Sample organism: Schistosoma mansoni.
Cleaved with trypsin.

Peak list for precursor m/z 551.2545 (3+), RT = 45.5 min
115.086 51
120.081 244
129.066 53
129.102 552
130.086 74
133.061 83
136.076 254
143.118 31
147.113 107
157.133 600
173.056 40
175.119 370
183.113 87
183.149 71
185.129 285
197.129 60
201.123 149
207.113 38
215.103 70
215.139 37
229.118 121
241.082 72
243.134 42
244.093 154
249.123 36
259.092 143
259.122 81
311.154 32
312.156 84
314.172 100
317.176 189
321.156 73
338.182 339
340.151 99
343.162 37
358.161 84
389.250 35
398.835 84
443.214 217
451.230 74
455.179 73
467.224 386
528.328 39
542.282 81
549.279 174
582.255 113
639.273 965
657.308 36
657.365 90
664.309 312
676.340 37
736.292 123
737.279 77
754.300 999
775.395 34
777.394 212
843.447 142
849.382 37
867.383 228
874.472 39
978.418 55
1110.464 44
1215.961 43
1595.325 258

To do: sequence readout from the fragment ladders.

The precursor sits at m/z 551.2545 with charge 3+, so the neutral mass is 1650.742 Da.

y series read C-terminus first; origin at water plus a proton (19.018):
y1 175.119: +156.101 = R
y2 338.182: +163.063 = Y
y3 467.224: +129.042 = E
y4 582.255: +115.031 = D
y5 639.273: +57.018 = G
y6 754.300: +115.027 = D
y7 867.383: +113.083 = L/I
y9 1110.464: +243.081 = a gap, perhaps D + Q, or E + N, or G + W
What is left from the last y ion to MH+: 541.28 = a gap that this step does not resolve

b series from the N-terminal end, starting value H+ (1.007):
b2 185.129: +184.122 = a gap, perhaps A + L/I
b3 314.172: +129.043 = E
b4 443.214: +129.042 = E
b5 542.282: +99.068 = V
b6 657.308: +115.026 = D

b 657.308 plus y 867.383 differs from the neutral mass plus two protons by 128.07 = Q

That gives [184.122 Da]EEVDQLDGDEYR; these steps do not settle the rest. L = Leu or Ile.

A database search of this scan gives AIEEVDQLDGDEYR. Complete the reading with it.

- AI: calculated 184.121, observed 184.122
Peptide mass: 1650.737 Da (calculated).

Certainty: confident
Annotated peaks:
- 136.076: imm Y
- 157.133: a_2+
- 173.056: int(DG)
- 175.119: y_1+
- 185.129: b_2+
- 215.103: int(VD)
- 215.139: int(IE-CO)
- 241.082: int(EE-H2O)
- 243.134: int(IE)
- 244.093: int(DQ)
- 259.092: int(EE)
- 314.172: b_3+
- 321.156: y_2-NH3+
- 338.182: y_2+
- 340.151: int(EEV-H2O)
- 343.162: int(VDQ)
- 358.161: int(EEV)
- 443.214: b_4+
- 467.224: y_3+
- 542.282: b_5+
- 582.255: y_4+
- 639.273: y_5+
- 657.308: b_6+
- 736.292: y_6-H2O+
- 737.279: y_6-NH3+
- 754.300: y_6+
- 867.383: y_7+
- 978.418: y_8-NH3+
- 1110.464: y_9+
Likely interfering peptide: LDKPYTGVIDC[+57.0215]TLR (3+), giving b_2+ 229.118, y_3+ 389.250, y_4+ 549.279, y_5+ 664.309, b_7+ 775.395, y_6+ 777.394, b_8+ 874.472